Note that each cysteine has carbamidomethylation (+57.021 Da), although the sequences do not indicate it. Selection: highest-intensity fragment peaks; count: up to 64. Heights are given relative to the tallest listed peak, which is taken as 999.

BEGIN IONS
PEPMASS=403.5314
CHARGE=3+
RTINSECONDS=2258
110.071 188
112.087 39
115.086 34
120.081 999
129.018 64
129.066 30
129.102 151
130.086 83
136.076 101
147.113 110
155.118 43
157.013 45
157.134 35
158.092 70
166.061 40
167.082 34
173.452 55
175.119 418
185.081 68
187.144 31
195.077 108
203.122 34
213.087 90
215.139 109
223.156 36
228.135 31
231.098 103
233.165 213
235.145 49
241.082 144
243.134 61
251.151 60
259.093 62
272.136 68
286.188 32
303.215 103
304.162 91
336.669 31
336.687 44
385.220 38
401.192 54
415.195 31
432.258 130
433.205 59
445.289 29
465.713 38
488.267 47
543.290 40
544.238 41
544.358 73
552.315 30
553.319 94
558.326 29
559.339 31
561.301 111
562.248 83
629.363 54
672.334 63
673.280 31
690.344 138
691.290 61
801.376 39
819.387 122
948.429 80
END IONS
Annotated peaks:
120.08  Imm-F
233.17  a2
129.10  y1-H2O
241.08  EE-H2O internal
690.34  y5
432.26  y3
819.39  y6
561.30  y4
147.11  y1
215.14  IE-CO internal
231.10  EE-CO internal
303.22  y2
130.09  y1-NH3
948.43  y7
672.33  y5-H2O
259.09  EE internal
243.13  IE internal
401.19  y6-H2O^2+
544.24  EEER internal
543.29  y4-H2O
112.09  Imm-R-NH3
801.38  y6-H2O
465.71  y7-H2O^2+
286.19  y2-NH3
336.67  y5-H2O^2+
415.20  EER internal
Proposed peptide: FIEEEEERK (99%)
Modified residues: none
Formula: C52H81N13O20
Precursor error: +0.2 ppm
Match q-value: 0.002
Order taken from the database: F1-I2

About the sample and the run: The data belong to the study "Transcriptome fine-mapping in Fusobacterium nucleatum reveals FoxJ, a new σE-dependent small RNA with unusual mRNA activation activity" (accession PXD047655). Derived from Fusobacterium nucleatum subsp. nucleatum ATCC 23726. Experimental condition: strain: ATCC 23726; material: cells; genome: NZ_CP028109.1. Cleaved with trypsin. MS/MS on Orbitrap Fusion, fragmentation by HCD.